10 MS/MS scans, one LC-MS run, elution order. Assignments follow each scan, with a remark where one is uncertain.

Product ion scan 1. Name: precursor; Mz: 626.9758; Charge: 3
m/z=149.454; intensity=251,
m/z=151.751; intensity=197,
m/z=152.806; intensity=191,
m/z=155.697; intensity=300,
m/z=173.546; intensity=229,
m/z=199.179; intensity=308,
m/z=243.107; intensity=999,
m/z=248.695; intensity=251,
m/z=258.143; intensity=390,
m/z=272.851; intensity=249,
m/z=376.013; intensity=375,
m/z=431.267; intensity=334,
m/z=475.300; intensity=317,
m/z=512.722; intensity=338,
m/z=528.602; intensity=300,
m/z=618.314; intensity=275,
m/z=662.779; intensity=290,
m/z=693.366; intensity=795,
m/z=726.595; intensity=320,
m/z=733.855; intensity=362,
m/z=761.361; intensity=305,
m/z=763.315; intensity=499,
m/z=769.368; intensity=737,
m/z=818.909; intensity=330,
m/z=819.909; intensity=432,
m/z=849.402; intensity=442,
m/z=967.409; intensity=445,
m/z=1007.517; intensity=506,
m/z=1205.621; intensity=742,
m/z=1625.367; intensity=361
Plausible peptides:
1. NQVAM(ox)NPTNTVFDAK(cam)R	35%
What each peak is: 431.267 is y3, 693.366 is y5, 1007.517 is y8, 1205.621 is y10, 733.855 is y12^2+, 769.368 is y13^2+, 818.909 is y14^2+, 243.107 is b2

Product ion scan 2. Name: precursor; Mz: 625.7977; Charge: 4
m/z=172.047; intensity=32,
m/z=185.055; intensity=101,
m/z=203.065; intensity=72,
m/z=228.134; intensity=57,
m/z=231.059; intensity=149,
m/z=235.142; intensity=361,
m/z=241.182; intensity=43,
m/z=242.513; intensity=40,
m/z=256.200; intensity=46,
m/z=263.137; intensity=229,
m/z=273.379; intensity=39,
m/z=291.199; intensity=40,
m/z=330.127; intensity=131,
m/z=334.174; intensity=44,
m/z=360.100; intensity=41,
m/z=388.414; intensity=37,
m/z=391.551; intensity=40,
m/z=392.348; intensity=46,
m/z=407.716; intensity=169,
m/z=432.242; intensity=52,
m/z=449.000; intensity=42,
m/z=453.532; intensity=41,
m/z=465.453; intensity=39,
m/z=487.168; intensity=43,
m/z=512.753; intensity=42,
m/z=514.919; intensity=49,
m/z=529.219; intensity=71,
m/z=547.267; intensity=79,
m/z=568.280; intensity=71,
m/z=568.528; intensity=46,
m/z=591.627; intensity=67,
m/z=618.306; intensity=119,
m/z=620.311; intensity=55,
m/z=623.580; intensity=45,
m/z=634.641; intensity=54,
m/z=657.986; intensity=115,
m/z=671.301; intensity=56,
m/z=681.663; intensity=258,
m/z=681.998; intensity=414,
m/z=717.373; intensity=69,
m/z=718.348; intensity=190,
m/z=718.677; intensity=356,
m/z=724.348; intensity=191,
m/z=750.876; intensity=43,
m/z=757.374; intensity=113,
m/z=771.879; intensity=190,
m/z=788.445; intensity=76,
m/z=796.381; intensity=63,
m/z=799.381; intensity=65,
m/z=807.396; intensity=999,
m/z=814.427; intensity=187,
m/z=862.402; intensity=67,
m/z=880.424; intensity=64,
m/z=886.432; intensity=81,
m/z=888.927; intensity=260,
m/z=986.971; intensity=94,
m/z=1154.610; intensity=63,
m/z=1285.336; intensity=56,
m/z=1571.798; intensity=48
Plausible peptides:
1. DDVQAAEAEAN(deam)KKDEAPVADGVEK	85%
What each peak is: 432.242 is y4, 547.267 is y5, 618.306 is y6, 717.373 is y7, 814.427 is y8, 407.716 is y8^2+, 750.876 is y14^2+, 886.432 is y17^2+, 657.986 is y19^3+, 681.663 is y20^3+, 724.348 is y21^3+, 757.374 is y22^3+, 568.280 is y22^4+, 231.059 is b2, 330.127 is b3, 529.219 is b5, 620.311 is y12-H2O^2+, 203.065 is a2, 568.528 is y22^4+ 13C, 681.998 is y20^3+ 13C

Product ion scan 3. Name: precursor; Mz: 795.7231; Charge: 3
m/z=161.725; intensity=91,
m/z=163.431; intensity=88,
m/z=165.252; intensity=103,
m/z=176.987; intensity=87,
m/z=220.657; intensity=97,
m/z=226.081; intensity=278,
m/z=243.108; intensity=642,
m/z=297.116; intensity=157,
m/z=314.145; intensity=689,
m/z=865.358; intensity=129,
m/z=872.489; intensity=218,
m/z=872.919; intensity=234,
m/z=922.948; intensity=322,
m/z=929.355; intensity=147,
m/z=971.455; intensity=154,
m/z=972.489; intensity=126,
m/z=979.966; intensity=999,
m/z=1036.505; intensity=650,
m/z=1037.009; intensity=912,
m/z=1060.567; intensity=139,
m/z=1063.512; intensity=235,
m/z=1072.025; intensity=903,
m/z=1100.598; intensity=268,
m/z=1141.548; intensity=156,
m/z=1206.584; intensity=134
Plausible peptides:
1. NQALNTDNYGH(cam)DLASVQALQR	30%
2. NQALNTD(cam)NYGHDLASVQALQR	10%
What each peak is under the best match: 872.489 is y8, 1100.598 is y10, 922.948 is y16^2+, 979.966 is y17^2+, 1036.505 is y18^2+, 1072.025 is y19^2+, 243.108 is b2, 314.145 is b3, 971.455 is y17-NH3^2+, 1063.512 is y19-NH3^2+, 226.081 is b2-NH3, 297.116 is b3-NH3, 1037.009 is y18^2+ 13C

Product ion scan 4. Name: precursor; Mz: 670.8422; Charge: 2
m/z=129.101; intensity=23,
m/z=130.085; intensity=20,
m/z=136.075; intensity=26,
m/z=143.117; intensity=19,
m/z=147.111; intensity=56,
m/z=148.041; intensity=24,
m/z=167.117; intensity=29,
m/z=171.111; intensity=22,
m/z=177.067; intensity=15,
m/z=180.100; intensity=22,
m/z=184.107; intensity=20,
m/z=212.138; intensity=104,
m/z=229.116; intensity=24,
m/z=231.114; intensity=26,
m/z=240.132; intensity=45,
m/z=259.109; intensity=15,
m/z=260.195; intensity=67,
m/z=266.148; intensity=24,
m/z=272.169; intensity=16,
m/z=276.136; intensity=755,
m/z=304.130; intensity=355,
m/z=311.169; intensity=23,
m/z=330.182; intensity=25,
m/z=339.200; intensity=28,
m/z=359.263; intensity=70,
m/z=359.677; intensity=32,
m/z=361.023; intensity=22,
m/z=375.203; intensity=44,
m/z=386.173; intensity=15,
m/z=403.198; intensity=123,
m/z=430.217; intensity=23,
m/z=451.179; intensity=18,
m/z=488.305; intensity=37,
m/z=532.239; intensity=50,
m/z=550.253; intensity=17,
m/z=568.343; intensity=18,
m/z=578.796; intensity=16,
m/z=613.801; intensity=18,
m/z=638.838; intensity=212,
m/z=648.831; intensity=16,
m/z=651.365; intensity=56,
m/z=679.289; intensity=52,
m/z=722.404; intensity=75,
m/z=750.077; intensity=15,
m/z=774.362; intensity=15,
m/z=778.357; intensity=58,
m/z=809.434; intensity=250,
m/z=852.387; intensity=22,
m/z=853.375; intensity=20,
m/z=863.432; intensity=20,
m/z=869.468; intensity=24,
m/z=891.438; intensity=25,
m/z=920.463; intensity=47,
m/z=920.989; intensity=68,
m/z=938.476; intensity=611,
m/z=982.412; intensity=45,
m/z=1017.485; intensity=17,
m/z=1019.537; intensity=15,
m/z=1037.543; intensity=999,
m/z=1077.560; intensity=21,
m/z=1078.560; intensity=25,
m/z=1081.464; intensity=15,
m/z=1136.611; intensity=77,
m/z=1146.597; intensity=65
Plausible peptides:
1. (cam)-M(ox)VVESAYEVIK	90%
What each peak is: 147.111 is y1, 260.195 is y2, 359.263 is y3, 488.305 is y4, 651.365 is y5, 722.404 is y6, 809.434 is y7, 938.476 is y8, 1037.543 is y9, 1136.611 is y10, 304.130 is b2, 403.198 is b3, 532.239 is b4, 853.375 is b7, 982.412 is b8, 129.101 is y1-H2O, 130.085 is y1-NH3, 920.463 is y8-H2O, 1019.537 is y9-H2O, 240.132 is b2-CH4SO, 339.200 is b3-CH4SO, 1017.485 is b9-CH4SO, 177.067 is a1, 276.136 is a2, 375.203 is a3, 638.838 is parent-CH4SO^2+, 229.116 is internal VE, 451.179 is internal ESAY, 136.075 is Y immonium

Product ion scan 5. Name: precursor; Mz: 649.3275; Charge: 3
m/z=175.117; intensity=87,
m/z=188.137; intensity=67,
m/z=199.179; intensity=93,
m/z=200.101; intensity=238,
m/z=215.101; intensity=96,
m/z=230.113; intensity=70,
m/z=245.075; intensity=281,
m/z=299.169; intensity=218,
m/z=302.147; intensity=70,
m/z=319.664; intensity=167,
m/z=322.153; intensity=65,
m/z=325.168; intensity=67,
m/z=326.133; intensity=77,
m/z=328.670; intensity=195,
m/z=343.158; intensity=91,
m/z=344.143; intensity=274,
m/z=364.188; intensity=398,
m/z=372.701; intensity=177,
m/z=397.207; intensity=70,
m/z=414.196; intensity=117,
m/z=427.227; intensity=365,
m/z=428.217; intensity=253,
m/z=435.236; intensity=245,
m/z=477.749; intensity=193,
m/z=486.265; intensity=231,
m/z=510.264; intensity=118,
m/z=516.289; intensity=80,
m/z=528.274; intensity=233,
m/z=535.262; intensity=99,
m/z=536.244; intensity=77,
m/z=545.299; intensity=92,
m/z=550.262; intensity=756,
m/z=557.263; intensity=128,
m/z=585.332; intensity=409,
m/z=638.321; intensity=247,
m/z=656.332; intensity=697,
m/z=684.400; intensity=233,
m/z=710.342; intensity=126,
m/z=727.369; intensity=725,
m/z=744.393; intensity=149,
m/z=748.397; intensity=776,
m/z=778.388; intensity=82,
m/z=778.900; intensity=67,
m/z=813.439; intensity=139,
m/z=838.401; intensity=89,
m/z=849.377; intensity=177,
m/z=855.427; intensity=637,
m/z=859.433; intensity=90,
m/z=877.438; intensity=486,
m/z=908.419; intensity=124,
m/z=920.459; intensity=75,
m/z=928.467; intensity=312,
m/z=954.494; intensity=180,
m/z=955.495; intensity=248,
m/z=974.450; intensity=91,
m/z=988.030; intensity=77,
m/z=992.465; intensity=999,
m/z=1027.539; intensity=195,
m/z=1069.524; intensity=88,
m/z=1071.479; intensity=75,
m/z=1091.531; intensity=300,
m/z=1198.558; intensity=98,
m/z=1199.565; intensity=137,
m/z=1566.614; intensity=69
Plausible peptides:
1. (cam)-LQQTQAQVDEVVDIM(ox)R	70%
What each peak is: 175.117 is y1, 322.153 is y2, 435.236 is y3, 550.262 is y4, 325.168 is y5^2+, 748.397 is y6, 877.438 is y7, 992.465 is y8, 1091.531 is y9, 299.169 is b2, 427.227 is b3, 528.274 is b4, 656.332 is b5, 727.369 is b6, 855.427 is b7, 954.494 is b8, 1069.524 is b9, 1198.558 is b10, 486.265 is y4-CH4SO, 585.332 is y5-CH4SO, 684.400 is y6-CH4SO, 813.439 is y7-CH4SO, 859.433 is y7-H2O, 928.467 is y8-CH4SO, 974.450 is y8-H2O, 1027.539 is y9-CH4SO, 510.264 is b4-H2O, 638.321 is b5-H2O, 710.342 is b6-NH3, 838.401 is b7-NH3, 200.101 is internal QA, 215.101 is internal VD, 230.113 is internal QT, 245.075 is internal DE, 326.133 is internal VDE-H2O, 343.158 is internal QVD, 344.143 is internal VDE, 414.196 is internal AQVD, 1199.565 is b10 13C

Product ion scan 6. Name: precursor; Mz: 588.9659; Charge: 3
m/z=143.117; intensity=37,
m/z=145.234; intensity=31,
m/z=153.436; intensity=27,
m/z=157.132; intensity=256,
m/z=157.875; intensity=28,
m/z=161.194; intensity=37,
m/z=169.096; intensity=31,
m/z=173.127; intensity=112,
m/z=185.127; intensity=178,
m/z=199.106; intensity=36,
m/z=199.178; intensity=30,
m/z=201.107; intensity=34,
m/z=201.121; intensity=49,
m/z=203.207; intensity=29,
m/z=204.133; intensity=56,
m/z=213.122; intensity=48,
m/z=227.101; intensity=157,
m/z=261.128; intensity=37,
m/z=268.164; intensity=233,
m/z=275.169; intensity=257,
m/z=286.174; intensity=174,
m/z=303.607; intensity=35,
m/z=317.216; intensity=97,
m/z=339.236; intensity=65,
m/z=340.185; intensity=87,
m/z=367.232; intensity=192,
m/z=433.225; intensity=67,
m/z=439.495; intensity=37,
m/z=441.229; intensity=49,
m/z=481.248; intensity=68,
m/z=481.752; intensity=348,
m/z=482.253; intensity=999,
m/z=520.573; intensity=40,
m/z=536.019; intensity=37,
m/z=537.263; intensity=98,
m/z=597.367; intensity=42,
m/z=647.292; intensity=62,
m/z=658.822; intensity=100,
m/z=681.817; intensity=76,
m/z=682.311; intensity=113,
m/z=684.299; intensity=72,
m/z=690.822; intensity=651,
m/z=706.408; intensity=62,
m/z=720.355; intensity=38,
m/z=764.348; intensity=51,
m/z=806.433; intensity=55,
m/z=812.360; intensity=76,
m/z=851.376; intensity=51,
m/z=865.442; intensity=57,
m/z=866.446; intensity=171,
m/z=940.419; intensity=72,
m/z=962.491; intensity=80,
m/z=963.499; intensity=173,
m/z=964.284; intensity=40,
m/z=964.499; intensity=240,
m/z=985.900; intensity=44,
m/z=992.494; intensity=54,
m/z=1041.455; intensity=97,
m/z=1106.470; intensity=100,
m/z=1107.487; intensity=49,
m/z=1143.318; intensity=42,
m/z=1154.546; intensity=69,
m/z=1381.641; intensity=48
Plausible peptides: not identified

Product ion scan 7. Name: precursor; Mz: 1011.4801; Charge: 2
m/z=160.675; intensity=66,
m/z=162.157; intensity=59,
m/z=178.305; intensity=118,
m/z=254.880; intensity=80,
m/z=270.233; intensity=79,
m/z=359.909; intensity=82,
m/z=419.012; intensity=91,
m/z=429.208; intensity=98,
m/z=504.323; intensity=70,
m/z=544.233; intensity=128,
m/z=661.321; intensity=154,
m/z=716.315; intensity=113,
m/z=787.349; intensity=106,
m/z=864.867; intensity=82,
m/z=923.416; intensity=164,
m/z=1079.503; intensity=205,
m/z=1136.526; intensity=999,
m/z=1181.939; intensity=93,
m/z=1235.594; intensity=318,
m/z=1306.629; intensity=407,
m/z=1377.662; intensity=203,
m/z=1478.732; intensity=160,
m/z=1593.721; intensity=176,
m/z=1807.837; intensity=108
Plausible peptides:
1. (cam)-GTGGVDTAAVGGVFDVSNADR	35%
What each peak is: 661.321 is y6, 923.416 is y8, 1079.503 is y10, 1136.526 is y11, 1235.594 is y12, 1306.629 is y13, 1377.662 is y14, 429.208 is b5, 544.233 is b6, 716.315 is b8, 787.349 is b9

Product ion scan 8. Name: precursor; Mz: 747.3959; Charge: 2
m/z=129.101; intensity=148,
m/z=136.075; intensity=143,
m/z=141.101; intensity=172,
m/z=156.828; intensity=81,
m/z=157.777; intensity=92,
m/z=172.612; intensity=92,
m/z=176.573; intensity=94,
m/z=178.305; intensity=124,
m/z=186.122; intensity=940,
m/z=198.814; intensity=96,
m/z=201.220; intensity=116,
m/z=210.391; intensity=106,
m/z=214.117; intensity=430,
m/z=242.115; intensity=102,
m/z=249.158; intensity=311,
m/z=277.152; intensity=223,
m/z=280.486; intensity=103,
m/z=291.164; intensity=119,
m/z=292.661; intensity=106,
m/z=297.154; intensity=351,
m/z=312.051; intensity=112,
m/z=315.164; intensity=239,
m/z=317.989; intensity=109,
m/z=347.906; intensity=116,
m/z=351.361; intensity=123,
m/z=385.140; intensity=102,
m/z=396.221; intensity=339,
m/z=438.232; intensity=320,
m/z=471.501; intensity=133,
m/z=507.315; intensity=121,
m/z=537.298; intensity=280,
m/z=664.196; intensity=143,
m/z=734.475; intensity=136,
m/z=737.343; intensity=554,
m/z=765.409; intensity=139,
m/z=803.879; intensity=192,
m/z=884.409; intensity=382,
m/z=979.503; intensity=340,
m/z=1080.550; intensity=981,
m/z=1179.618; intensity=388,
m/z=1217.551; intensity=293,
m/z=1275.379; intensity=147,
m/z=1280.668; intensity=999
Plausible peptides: no peptide assigned

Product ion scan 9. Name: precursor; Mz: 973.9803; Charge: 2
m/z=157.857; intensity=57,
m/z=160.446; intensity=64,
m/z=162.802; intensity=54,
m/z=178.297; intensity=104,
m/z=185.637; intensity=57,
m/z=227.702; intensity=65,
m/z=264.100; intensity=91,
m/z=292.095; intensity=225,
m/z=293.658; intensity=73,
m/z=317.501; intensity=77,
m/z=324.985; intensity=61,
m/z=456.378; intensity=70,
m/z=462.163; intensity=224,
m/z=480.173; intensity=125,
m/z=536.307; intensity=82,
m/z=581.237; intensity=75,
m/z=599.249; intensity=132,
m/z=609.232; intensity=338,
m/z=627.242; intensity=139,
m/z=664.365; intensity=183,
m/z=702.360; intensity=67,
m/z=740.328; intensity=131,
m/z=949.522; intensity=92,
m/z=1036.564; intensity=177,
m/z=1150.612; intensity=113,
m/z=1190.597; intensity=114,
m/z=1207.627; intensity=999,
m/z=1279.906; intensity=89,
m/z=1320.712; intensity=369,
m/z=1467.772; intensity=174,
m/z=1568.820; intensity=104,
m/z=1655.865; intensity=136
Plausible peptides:
1. (cam)-M(ox)SSTFIGNSTAIQELFK	70%
What each peak is: 536.307 is y4, 664.365 is y5, 949.522 is y8, 1036.564 is y9, 1150.612 is y10, 1207.627 is y11, 1320.712 is y12, 1467.772 is y13, 1568.820 is y14, 1655.865 is y15, 292.095 is b2, 480.173 is b4, 627.242 is b5, 740.328 is b6, 1190.597 is y11-NH3, 462.163 is b4-H2O, 609.232 is b5-H2O, 264.100 is a2, 599.249 is a5

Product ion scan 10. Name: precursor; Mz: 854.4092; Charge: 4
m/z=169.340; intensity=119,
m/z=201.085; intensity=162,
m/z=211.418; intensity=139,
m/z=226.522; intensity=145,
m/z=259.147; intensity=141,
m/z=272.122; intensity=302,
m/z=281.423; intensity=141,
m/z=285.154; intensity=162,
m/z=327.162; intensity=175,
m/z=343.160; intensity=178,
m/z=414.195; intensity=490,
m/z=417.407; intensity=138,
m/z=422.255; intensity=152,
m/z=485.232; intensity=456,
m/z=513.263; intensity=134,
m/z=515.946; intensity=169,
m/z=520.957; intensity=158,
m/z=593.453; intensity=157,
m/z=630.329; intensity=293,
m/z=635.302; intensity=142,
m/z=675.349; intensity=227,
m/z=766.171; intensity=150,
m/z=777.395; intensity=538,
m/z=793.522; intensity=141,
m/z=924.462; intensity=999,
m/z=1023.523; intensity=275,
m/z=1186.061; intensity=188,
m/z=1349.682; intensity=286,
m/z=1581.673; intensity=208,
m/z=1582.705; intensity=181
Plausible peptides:
1. AEAAAAPAAASGPNQM(ox)SFTFASPTQVFFNGANVR	75%
2. AEAAAAPAAASGP(ox)NQMSFTFASPTQVFFNGANVR	10%
3. AEAAAAP(ox)AAASGPNQMSFTFASPTQVFFNGANVR	5%
What each peak is under the best match: 630.329 is y6, 777.395 is y7, 924.462 is y8, 1023.523 is y9, 1349.682 is y12, 675.349 is y12^2+, 201.085 is b2, 272.122 is b3, 343.160 is b4, 414.195 is b5, 485.232 is b6, 635.302 is b8-H2O, 285.154 is internal ANV, 327.162 is internal PTQ

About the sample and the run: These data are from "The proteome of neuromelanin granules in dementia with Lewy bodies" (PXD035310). Material from Homo sapiens was analysed. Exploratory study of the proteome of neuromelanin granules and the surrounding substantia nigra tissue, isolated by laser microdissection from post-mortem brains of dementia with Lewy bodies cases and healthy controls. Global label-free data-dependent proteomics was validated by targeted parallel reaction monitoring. The protease used was trypsin. Fragmentation: HCD; instrument: Orbitrap Fusion Lumos.